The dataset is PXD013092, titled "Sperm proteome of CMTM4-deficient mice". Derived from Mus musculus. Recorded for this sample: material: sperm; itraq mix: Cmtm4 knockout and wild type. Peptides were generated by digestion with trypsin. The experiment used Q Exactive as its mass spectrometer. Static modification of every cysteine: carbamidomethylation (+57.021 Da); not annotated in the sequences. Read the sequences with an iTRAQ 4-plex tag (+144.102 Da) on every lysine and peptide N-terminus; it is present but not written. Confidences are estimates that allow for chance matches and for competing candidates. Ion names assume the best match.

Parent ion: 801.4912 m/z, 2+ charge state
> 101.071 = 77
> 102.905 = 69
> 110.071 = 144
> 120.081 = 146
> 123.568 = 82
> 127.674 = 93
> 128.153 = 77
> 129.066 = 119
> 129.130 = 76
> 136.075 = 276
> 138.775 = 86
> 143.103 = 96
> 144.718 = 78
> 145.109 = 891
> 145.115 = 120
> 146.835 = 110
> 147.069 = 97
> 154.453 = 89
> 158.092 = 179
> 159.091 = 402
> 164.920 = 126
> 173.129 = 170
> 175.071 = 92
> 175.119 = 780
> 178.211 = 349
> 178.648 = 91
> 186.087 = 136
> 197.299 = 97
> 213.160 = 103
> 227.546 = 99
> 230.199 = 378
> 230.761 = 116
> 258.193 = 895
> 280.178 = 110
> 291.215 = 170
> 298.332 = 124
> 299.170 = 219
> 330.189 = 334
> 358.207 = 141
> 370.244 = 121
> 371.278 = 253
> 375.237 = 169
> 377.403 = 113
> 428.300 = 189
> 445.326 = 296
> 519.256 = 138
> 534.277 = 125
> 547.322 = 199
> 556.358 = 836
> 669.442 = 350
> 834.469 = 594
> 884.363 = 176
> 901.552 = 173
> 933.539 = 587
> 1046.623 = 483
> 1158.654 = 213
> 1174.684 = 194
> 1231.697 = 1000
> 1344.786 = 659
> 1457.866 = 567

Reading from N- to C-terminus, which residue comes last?
That is arginine (R).

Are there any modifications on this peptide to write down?
Negative.

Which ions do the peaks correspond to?
175.119 (y1), 375.237 (y3), 547.322 (y5), 834.469 (y8), 933.539 (y9), 1046.623 (y10), 1174.684 (y11), 1231.697 (y12), 1344.786 (y13), 258.193 (b1), 371.278 (b2), 428.300 (b3), 556.358 (b4), 669.442 (b5), 158.092 (y1-NH3), 358.207 (y3-NH3), 230.199 (a1), 175.071 (internal SS), 186.087 (internal GQ), 213.160 (internal IV), 299.170 (internal IGQ), 101.071 (imm Q), 145.109 (whole tag)

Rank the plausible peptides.
LIGQIVSSITASLR
ID confidence: near certain, 99%

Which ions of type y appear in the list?
y1, y3, y5, y8, y9, y10, y11, y12 and y13.

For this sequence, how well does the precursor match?
Since the calculated m/z is 801.4890, the error works out to +2.8 ppm.